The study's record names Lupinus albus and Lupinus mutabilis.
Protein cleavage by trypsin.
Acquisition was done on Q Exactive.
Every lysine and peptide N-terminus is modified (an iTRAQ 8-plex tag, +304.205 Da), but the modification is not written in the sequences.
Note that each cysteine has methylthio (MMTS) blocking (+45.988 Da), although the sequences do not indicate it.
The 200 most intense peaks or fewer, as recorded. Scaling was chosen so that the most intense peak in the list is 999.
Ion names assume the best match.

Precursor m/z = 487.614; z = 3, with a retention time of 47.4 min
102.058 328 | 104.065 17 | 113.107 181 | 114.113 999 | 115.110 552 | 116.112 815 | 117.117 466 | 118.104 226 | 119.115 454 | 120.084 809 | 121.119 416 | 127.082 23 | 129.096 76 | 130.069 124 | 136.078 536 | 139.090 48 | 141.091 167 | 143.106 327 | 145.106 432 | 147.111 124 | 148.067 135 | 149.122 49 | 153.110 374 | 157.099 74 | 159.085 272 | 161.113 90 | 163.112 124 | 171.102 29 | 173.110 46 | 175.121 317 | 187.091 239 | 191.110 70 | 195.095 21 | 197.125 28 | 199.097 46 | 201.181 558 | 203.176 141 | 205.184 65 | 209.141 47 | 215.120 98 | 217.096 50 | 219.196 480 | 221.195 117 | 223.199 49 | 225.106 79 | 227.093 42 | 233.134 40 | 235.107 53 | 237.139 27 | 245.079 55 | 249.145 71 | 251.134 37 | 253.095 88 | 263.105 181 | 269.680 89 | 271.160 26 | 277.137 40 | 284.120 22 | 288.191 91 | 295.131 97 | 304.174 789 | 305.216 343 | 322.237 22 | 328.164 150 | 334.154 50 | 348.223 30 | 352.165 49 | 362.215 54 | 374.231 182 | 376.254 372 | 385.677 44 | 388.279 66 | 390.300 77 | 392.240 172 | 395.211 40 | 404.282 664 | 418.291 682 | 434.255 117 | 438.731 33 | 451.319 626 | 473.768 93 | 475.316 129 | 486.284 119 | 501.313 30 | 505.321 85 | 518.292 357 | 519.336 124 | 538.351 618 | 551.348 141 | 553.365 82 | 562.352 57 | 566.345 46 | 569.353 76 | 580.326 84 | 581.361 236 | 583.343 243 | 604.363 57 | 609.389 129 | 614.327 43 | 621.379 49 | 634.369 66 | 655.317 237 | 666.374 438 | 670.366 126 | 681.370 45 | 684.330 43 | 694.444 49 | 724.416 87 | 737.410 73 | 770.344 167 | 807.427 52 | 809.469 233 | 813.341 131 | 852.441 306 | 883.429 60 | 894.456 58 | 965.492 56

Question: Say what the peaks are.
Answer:
y1 +K: 451.319
y2 +S: 538.351
y2^2: 269.680
y3 +A: 609.389
y4 +D: 724.416
b1 +V: 404.282
b2 +F: 551.348
b3 +D: 666.374
b4 +A: 737.410
b5 +D: 852.441
reporter: 113.107
reporter: 114.113
reporter: 115.110
reporter: 116.112
reporter: 117.117
reporter: 118.104
reporter: 119.115
reporter: 121.119

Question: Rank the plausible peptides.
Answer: VFDADASK (fairly high)
Probable co-eluting peptide: LYLDHVDER, charge 3, m/z 488.60; its peaks: y1 175.121, b2 581.361, y5 655.317, b3 694.444, y6 770.344, b4 809.469, y7 883.429